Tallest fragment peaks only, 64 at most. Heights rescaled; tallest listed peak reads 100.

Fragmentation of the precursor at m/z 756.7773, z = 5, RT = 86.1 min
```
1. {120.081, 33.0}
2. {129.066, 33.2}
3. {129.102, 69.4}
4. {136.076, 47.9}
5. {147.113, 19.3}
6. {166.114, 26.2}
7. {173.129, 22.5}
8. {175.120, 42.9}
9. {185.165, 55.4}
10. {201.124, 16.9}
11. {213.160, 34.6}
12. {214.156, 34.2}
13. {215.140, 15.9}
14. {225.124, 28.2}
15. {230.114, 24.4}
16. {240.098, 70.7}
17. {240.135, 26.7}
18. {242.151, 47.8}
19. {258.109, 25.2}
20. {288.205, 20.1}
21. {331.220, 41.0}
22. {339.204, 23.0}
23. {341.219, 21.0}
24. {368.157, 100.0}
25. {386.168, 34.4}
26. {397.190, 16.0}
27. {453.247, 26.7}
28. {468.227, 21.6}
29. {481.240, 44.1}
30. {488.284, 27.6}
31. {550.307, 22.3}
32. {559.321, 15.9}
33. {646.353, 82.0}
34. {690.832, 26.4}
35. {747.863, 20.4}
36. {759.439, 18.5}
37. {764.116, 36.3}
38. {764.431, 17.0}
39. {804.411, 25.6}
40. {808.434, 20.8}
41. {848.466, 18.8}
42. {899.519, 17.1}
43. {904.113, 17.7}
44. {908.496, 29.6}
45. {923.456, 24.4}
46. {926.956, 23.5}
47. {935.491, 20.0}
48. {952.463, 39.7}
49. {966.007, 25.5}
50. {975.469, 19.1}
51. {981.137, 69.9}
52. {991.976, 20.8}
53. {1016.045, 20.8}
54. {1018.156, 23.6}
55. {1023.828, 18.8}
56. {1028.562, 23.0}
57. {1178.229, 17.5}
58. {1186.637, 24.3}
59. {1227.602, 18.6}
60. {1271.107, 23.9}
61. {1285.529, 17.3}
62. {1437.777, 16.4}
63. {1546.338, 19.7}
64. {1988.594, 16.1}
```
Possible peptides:
  EQQIVIQSSGGLSKDDIENMVKNAEKYAEEDRR (confidence 90%)
PTMs: none; Chemical formula: C157H259N47O59S; Monoisotopic mass: 3778.8432 Da; Share of listed intensity explained: 37%; Bond coverage: 10 of 32; Source protein: Stress-70 protein, mitochondrial (HSPA9, P38646); Position in protein: 542-574; Taxon: Homo sapiens; Measured neutral mass: 3778.850 Da
Fragment matches: 368.157: b3-H2O, 240.098: b2-H2O, 981.137: y26+++, 136.076: Y immonium, 481.240: b4-H2O, 175.120: y1, 331.220: y2, 386.168: b3, 908.496: b8-H2O, 690.832: y11++, 166.114: y2++, 804.411: y13++, 258.109: b2, 230.114: a2, 926.956: y15++, 341.219: internal QIV, 1023.828: y27+++, 904.113: y23+++, 1437.777: b14-H2O

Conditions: Organism(s): Homo sapiens. The enzyme used for digestion was trypsin. The fragmentation method was HCD.